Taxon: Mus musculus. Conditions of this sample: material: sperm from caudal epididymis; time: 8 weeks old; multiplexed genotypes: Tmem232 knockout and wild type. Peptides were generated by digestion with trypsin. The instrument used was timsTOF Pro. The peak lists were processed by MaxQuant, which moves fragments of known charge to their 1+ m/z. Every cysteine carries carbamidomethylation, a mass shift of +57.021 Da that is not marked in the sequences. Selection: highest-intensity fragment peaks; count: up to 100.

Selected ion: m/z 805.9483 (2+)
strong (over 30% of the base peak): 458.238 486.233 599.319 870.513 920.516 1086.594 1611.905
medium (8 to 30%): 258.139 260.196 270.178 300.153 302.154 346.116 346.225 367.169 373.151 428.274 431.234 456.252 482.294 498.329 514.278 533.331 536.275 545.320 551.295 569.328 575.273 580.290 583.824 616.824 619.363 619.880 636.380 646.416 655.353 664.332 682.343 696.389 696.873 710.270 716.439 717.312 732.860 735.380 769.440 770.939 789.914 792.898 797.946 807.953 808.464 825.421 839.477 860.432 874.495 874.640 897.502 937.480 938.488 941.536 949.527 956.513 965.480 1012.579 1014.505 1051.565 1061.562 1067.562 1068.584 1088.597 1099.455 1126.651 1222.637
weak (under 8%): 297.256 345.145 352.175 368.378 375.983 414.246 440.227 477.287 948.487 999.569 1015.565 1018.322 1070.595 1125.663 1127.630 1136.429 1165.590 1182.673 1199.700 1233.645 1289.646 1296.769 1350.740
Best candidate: [-17.0265]-QFGGILAAHSIATTLK
Estimated confidence: very strong
PTMs: cyclisation to pyroglutamate on the N-terminus; Precursor mass error: -0.5 ppm; Share of listed intensity explained: 29%; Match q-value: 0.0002; Protein: Putative malate dehydrogenase 1B (Mdh1b, Q5F204); Residues the ladder does not order: Q1-G4, H9-S10, A12-T14, L15-K16
Interpreted peaks:
y2 260.196
y5 533.331
y6 646.416
y8 870.513
y9 941.536
y10 1012.579
y11 1125.663
y12++ 619.880
b4 373.151
b5 486.233
b6 599.319
b10 965.480
b9-H2O 860.432
b11-NH3 1061.562
b13-NH3 1233.645
b13-H2O++ 616.824
a5 458.238